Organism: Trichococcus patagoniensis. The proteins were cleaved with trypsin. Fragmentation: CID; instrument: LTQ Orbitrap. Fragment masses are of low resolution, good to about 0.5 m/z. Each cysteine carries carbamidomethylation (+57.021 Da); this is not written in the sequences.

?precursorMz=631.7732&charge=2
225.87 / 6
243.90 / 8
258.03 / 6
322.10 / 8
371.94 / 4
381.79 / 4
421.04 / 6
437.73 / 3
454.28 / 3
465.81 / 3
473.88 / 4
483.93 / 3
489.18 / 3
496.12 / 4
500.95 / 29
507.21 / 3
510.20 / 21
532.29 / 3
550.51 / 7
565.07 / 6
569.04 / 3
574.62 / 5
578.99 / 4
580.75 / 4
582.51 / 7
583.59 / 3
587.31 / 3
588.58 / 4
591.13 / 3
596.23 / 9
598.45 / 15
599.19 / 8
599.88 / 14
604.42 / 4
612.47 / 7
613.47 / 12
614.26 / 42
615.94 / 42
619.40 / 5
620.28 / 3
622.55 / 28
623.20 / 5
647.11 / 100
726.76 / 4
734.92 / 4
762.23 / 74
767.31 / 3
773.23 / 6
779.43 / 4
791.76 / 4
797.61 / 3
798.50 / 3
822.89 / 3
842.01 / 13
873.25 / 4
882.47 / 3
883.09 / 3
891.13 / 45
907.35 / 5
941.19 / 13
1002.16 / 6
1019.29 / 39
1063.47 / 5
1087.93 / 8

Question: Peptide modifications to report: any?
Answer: Yes, record oxidation on M9.

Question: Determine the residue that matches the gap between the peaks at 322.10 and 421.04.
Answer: The gap is 98.94, which matches valine (V), residue mass 99.07.

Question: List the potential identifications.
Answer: {"DQQEDPEVM[+15.9949]R": "99%"}

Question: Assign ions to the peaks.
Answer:
y(5) 647.11
y(6) 762.23
y(7) 891.13
b(5) 615.94
y(8) 1019.29
b(4) 500.95
prec-18^2 622.55
y(8)^2 510.20
b(8) 941.19
b(7) 842.01
b(2) 243.90
y(2) 322.10
y(8)-17 1002.16
b(2)-18 225.87
y(3) 421.04
b(3) 371.94
y(7)-18 873.25
b(4)-17 483.93

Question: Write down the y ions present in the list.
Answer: y2, y3, y5, y6, y7 and y8.